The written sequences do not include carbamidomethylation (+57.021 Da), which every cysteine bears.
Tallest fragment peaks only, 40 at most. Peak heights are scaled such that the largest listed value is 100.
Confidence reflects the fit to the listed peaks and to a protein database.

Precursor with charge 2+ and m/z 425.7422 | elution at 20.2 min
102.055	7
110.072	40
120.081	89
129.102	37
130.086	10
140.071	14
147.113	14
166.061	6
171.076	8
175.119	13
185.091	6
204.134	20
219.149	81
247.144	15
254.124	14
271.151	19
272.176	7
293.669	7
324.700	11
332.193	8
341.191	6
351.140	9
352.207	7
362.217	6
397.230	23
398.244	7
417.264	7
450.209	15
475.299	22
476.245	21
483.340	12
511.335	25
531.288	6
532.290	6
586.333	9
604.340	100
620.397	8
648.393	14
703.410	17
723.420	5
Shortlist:
1) FVEATRK | 95%
Molecular formula: C38H63N11O11
Calculated monoisotopic mass: 849.4709 Da
Precursor error: -1.2 ppm
Bond coverage: 4 of 6
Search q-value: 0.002
Protein's organism: Mus musculus
Precursor neutral mass: 849.470 Da
Explained peaks:
102.055	7 = immonium E
110.072	40 = none
120.081	89 = immonium F
129.102	37 = y1-H2O
130.086	10 = y1-NH3
140.071	14 = none
147.113	14 = y1
166.061	6 = none
171.076	8 = none
175.119	13 = none
185.091	6 = none
204.134	20 = none
219.149	81 = a2
247.144	15 = b2
254.124	14 = none
271.151	19 = none
272.176	7 = none
293.669	7 = y5-H2O^2+
324.700	11 = none
332.193	8 = none
341.191	6 = none
351.140	9 = none
352.207	7 = y6^2+
362.217	6 = none
397.230	23 = none
398.244	7 = none
417.264	7 = none
450.209	15 = none
475.299	22 = y4
476.245	21 = none
483.340	12 = none
511.335	25 = none
531.288	6 = none
532.290	6 = none
586.333	9 = y5-H2O
604.340	100 = y5
620.397	8 = none
648.393	14 = none
703.410	17 = y6
723.420	5 = none

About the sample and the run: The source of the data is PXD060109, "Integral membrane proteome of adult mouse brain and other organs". Sample origin: Mus musculus. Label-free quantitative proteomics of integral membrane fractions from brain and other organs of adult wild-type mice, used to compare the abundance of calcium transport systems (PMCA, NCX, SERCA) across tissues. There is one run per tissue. Sample details: genotype: wild type; material: kidney; extract: integral membrane fraction (carbonate-extracted); time: adult. Protein cleavage by trypsin.